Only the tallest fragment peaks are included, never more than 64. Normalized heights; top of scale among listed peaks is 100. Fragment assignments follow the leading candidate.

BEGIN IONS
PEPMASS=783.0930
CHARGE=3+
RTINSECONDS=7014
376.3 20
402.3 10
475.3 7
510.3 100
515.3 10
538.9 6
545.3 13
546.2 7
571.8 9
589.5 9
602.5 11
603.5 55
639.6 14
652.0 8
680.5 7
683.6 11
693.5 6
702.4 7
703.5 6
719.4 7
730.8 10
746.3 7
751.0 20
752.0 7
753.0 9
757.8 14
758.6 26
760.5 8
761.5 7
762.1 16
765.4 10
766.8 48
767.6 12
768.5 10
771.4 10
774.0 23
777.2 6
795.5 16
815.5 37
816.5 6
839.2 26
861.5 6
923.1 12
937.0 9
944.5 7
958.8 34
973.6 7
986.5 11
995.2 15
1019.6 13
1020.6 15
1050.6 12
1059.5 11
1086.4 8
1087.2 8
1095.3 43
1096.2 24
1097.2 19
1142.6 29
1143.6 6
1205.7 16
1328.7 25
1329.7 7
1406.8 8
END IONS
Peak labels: 376.3 -> y1 +K(+229.16), 475.3 -> y2 +V, 815.5 -> y5 +GPW, 944.5 -> y6 +E, 1142.6 -> y8 +PT, 571.8 -> y8++, 1328.7 -> y10 +GE, 995.2 -> y14++, 402.3 -> b3++ +(+229.16)-ESK(+229.16), 1019.6 -> b5 +TD, 510.3 -> b5++, 538.9 -> b6++ +G, 1205.7 -> b7 +E, 603.5 -> b7++, 652.0 -> b8++ +P, 702.4 -> b9++ +T, 766.8 -> b10++ +E, 795.5 -> b11++ +G, 937.0 -> b13++ +PW, 693.5 -> b9-H2O++, 758.6 -> y4 or b10-NH3++, 777.2 -> precursor-H2O+++, 816.5 -> y5 iso1, 1143.6 -> y8 iso1, 1329.7 -> y10 iso1
Proposed sequence: (+229.16)-ESK(+229.16)TDGEPTEGPWVK(+229.16)
ID confidence: 99%
Elemental formula: C96[13C]12H170N21[15N]3O33; Mass error: -4.4 ppm; Bonds covered: 11 of 14; Protein match: IQ motif containing GTPase activating protein 2 (Iqgap2, A0A8I6AM38); Protein's organism: Rattus norvegicus

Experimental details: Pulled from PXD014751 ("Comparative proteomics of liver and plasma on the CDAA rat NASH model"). In terms of species, the sample is from Rattus norvegicus. Conditions of this sample: strain: Han Wistar (RjHan:WI); time: 12 weeks on diet; diet: CDAA and CSAA animals mixed in one TMT plex. Proteins were subjected to digestion with trypsin. Instrument: Orbitrap Fusion Lumos, CID. Fragments were measured at unit resolution, so match them within 0.5 m/z.